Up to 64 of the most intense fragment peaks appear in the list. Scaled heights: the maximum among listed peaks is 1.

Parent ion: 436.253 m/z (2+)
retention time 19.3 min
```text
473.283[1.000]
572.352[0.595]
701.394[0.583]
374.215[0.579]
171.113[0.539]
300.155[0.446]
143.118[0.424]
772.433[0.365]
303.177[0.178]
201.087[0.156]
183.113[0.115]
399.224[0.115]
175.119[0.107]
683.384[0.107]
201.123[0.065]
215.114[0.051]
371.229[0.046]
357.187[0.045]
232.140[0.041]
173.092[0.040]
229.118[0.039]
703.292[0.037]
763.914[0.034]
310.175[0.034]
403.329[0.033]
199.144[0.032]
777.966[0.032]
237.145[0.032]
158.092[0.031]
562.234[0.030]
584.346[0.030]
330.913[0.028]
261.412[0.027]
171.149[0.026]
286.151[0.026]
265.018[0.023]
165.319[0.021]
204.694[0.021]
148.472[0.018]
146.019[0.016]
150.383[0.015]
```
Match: VAEVVAAGR, 0.99
Modified residues: none
Calculated mass: 870.4923 Da
Explained intensity: 92%
From protein: Glycosyl hydrolase family 57 (THSYN_28260, A0A2K8UFX4)
Organism: Candidatus Thiodictyon
Precursor neutral mass: 870.491 Da
Residues the ladder does not order: none
Assignments:
```text
473.283[1.000] (y5+)
572.352[0.595] (y6+)
701.394[0.583] (y7+)
374.215[0.579] (y4+)
171.113[0.539] (b2+)
300.155[0.446] (b3+)
143.118[0.424] (a2+)
772.433[0.365] (y8+)
303.177[0.178] (y3+)
201.087[0.156] (internal AE)
183.113[0.115] (n/a)
399.224[0.115] (b4+)
175.119[0.107] (y1+)
683.384[0.107] (y7-H2O+)
201.123[0.065] (internal EV-CO)
215.114[0.051] (y2-NH3+)
371.229[0.046] (a4+)
357.187[0.045] (y4-NH3+)
232.140[0.041] (y2+)
173.092[0.040] (internal AE-CO)
229.118[0.039] (internal EV)
703.292[0.037] (n/a)
763.914[0.034] (n/a)
310.175[0.034] (n/a)
403.329[0.033] (n/a)
199.144[0.032] (internal VV)
777.966[0.032] (n/a)
237.145[0.032] (y5++)
158.092[0.031] (y1-NH3+)
562.234[0.030] (n/a)
584.346[0.030] (n/a)
330.913[0.028] (n/a)
261.412[0.027] (n/a)
171.149[0.026] (internal VV-CO)
286.151[0.026] (y3-NH3+)
265.018[0.023] (n/a)
165.319[0.021] (n/a)
204.694[0.021] (n/a)
148.472[0.018] (n/a)
146.019[0.016] (n/a)
150.383[0.015] (n/a)
```

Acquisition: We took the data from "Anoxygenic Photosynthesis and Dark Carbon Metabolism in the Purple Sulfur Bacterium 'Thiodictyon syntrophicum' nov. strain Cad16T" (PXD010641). The material is from Candidatus Thiodictyon syntrophicum str. Cad16. The sample: strain: Cad16T; genome: GCA_002813775.1; material: cells from in situ dialysis bag culture; medium: autotrophic Pfennig's medium II; setting: Lake Cadagno chemocline, in situ. The proteins were cleaved with trypsin. The fragmentation method was HCD, and the measurements were made on Q Exactive.